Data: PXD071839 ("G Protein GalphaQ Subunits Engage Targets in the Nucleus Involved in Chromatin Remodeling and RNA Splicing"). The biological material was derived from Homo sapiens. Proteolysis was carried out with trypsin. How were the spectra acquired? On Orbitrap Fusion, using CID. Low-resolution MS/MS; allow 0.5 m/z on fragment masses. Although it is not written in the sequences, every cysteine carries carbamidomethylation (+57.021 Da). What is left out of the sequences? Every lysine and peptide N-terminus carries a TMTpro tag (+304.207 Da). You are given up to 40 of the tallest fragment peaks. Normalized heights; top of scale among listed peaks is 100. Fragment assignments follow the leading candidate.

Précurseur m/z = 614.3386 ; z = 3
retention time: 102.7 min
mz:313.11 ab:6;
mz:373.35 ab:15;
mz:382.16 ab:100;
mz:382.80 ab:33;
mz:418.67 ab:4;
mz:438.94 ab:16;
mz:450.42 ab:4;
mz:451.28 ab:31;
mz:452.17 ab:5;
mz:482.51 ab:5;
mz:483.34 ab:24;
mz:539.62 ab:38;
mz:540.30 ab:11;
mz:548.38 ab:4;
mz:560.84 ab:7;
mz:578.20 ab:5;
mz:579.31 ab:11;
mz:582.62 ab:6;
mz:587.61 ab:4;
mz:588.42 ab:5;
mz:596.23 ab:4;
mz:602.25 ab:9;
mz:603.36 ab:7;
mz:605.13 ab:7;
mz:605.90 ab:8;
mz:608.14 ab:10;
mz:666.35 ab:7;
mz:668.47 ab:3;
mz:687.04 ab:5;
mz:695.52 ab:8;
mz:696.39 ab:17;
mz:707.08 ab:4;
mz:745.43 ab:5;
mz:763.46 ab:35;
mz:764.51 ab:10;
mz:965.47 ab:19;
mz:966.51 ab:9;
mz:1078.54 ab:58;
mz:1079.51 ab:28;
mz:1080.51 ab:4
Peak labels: y1 +K (451.28) | y2 +Q (579.31) | y3 +S (666.35) | y4 +P (763.46) | y4(2+) (382.16) | y5(2+) +L (438.94) | b5 (965.47) | b5(2+) (483.34) | b6 +L (1078.54) | b6(2+) (539.62) | b7(2+) +P (588.42) | y4-H2O (745.43) | y9-H2O(2+) (695.52) | y1 iso1 (452.17) | y4 iso1 (764.51) | b5 iso1 (966.51) | b6 iso1 (1079.51)
Assignment: ELCEELPSQK (0.99)
Molecular formula: C67[13C]14H135N15[15N]4O26S
Calculated mass: 1839.9897 Da
Intensity explained: 69%
Backbone bonds with an ion: 5 of 9
Species: Homo sapiens
Neutral mass: 1839.994 Da